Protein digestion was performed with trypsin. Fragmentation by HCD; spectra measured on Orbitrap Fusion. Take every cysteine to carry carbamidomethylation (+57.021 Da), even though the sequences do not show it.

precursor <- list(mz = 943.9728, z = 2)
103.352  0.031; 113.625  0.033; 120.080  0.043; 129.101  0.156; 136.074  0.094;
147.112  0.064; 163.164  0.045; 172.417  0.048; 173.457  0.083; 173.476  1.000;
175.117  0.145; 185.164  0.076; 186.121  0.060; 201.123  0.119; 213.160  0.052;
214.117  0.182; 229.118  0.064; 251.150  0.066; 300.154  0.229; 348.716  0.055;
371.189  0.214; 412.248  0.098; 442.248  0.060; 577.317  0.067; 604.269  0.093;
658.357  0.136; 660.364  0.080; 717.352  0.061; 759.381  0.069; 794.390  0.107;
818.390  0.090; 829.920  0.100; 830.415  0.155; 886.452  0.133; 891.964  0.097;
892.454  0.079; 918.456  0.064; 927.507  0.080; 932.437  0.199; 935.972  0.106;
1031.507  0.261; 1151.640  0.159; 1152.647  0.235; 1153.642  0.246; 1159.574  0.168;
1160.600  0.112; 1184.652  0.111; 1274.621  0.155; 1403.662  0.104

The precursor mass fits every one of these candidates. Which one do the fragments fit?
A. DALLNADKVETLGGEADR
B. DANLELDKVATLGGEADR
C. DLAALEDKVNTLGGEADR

Option C. Compare the matched b and y ions: 7 for A, 5 for B and 14 for C.

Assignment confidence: 0.99
Peak annotations:
175.12 → y1+
201.12 → a2+
229.12 → b2+
300.15 → b3+
371.19 → b4+
604.27 → y6+
717.35 → y7+
794.39 → y15++
818.39 → y8+
829.92 → y16++
830.42 → y16++ isotope
886.45 → y17++
932.44 → y9+
1031.51 → y10+
1274.62 → y12+
1403.66 → y13+